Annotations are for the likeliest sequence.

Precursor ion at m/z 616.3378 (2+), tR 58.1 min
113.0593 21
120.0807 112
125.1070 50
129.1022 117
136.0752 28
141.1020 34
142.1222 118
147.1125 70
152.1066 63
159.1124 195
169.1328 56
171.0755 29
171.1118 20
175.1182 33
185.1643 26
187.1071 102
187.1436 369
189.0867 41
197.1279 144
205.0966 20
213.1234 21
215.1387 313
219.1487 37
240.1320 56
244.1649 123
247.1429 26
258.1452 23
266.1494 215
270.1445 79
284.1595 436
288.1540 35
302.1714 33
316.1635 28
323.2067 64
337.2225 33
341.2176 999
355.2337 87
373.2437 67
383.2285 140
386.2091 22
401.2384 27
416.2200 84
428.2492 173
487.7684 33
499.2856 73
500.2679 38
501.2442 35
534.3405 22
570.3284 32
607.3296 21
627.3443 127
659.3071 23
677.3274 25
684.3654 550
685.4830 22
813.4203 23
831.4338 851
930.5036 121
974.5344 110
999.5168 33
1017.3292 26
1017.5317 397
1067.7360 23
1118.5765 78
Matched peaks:
- 147.11: y1
- 244.16: y2
- 341.22: y3
- 428.25: y4
- 499.29: y5
- 570.33: y6
- 627.34: y7
- 684.37: y8
- 831.43: y9
- 416.22: y9 2+
- 930.50: y10
- 1017.53: y11
- 1118.58: y12
- 215.14: b2
- 302.17: b3
- 401.24: b4
- 129.10: y1-H2O
- 323.21: y3-H2O
- 813.42: y9-H2O
- 999.52: y11-H2O
- 500.27: y11-H2O 2+
- 197.13: b2-H2O
- 284.16: b3-H2O
- 383.23: b4-H2O
- 187.14: a2
- 373.24: a4
- 607.33: parent-H2O 2+
- 159.11: int(SV-CO)
- 171.08: int(TS-H2O)
- 187.11: int(SV)
- 189.09: int(TS)
- 205.10: int(FG)
- 219.15: int(VF-CO)
- 247.14: int(VF)
- 270.14: int(TSV-H2O)
- 288.15: int(TSV)
- 120.08: imm(F)
ID: LTSVFGGAASPPK
Confidence in the match: very high, 99%
Mods: none
Calculated monoisotopic mass: 1230.6608 Da
Mass error: +0.2 ppm
Share of listed intensity explained: 83%
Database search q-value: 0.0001
From protein: Phosphoribulokinase (AXG93_4225s1160, A0A176WTE0)
Precursor neutral mass: 1230.661 Da
Order not fixed by the main ion series: none

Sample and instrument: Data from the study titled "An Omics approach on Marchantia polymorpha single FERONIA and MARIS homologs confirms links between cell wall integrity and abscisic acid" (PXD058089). Source species: Marchantia polymorpha. Experimental condition: run type: fraction series; material: thallus with rhizoids; pooled conditions: Tak-1, Tak-2, Mpfer-1, Mpmri-1; extract: strong cation exchange fractionation; fraction: SCX fraction 7. The proteins underwent trypsin digestion. Instrument: Q Exactive Plus, HCD.